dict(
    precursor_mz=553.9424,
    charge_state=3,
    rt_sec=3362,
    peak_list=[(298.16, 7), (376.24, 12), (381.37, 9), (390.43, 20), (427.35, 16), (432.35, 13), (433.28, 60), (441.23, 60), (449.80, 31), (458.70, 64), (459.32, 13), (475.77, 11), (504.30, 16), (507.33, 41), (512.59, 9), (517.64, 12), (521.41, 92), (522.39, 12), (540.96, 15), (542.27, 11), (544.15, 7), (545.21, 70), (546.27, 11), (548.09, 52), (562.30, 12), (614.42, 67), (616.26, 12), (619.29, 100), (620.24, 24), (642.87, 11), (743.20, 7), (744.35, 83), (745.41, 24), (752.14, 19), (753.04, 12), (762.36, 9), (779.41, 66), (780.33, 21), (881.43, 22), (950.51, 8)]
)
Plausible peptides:
- (+229.16)-AEDAQHC(+57.02)GEGK(+229.16) | secure, 99%
Modified residues: a TMT 6/10/11-plex tag on the N-terminus, carbamidomethylation on C7 and a TMT 6/10/11-plex tag on K11
Formula: C62[13C]8H112N18[15N]2O24S
Calculated monoisotopic mass: 1658.8088 Da
Error: -2.1 ppm
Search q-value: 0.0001
Source protein: Sodium-coupled neutral amino acid transporter 3 (Slc38a3, Q9JHZ9)
Species: Rattus norvegicus
Annotated peaks: [(619.29, "y4"), (521.41, "b7²⁺"), (744.35, "b5"), (545.21, "b3"), (614.42, "b9²⁺"), (779.41, "y5"), (458.70, "y6²⁺"), (433.28, "y2"), (441.23, "b6²⁺"), (548.09, "parent-H2O³⁺"), (620.24, "y4+i"), (745.41, "b5+i"), (881.43, "b6"), (780.33, "y5+i"), (390.43, "y5²⁺"), (540.96, "b8-H2O²⁺"), (432.35, "b6-H2O²⁺"), (616.26, "b4"), (562.30, "y3"), (376.24, "y1"), (642.87, "b10²⁺"), (546.27, "b3+i"), (762.36, "y5-NH3"), (381.37, "y5-H2O²⁺")]

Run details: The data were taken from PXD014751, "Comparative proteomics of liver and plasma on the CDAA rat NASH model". Biological source: Rattus norvegicus. Experimental condition: strain: Han Wistar (RjHan:WI); time: 12 weeks on diet; diet: CDAA and CSAA animals mixed in one TMT plex. Proteins were subjected to digestion with trypsin. Instrument: Orbitrap Fusion Lumos; fragmentation: CID. Low-resolution MS/MS; allow 0.5 m/z on fragment masses.